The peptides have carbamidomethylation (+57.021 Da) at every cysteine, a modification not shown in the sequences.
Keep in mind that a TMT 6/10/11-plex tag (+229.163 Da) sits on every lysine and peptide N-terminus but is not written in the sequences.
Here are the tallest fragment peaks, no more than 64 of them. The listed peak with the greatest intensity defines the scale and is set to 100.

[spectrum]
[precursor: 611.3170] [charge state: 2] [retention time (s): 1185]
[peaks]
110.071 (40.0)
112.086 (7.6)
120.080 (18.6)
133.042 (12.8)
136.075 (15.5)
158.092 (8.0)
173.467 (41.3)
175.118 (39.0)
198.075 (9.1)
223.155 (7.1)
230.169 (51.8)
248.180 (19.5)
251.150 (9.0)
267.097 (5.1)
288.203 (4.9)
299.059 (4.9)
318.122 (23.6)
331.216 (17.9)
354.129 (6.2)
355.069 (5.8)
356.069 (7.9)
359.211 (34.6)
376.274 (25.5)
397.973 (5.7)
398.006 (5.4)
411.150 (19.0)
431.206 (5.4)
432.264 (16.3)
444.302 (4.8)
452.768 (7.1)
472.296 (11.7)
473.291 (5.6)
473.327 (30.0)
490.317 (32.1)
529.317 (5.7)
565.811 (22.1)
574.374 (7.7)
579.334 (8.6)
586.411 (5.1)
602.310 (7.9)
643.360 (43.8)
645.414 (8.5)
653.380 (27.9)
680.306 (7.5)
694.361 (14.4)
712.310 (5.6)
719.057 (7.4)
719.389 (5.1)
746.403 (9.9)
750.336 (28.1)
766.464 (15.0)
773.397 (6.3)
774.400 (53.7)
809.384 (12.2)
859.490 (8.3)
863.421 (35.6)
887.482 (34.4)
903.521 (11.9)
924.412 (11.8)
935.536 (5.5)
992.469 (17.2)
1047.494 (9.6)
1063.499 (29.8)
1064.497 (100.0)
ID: EIGNMLCR, 99%
Modifications: only the fixed ones
Formula: C47[13C]4H89N14[15N]O15S2
Precursor mass error: -1.2 ppm
Backbone bonds with an ion: 7 of 7
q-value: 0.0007
Taxon: Chaetomium thermophilum
Neutral mass: 1220.619 Da
Order not shown by the fragments: none
Matched peaks:
175.118	y1+
750.336	y6+
863.421	y7+
359.211	b1+
472.296	b2+
529.317	b3+
643.360	b4+
774.400	b5+
887.482	b6+
158.092	y1-NH3+
318.122	y2-NH3+
431.206	y3-NH3+
331.216	a1+
444.302	a2+
746.403	a5+
859.490	a6+
602.310	precursor-H2O++
112.086	immonium R-NH3
133.042	immonium C(cam)
230.169	intact tag

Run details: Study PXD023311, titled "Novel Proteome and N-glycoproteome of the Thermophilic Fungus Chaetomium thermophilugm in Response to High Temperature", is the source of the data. The sample was prepared from Thermochaetoides thermophila. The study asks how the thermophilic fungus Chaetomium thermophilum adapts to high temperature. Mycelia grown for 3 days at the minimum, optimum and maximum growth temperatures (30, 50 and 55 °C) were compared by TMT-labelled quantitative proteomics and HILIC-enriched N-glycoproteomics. Recorded for this sample: strain: CGMCC 3.17990; material: mycelium; medium: CCM medium; time: 3 days growth; temperature: 30, 50 and 55 °C mixed in one TMT set; fraction: 10. The proteins underwent trypsin digestion. Instrument = Q Exactive Plus; fragmentation = HCD.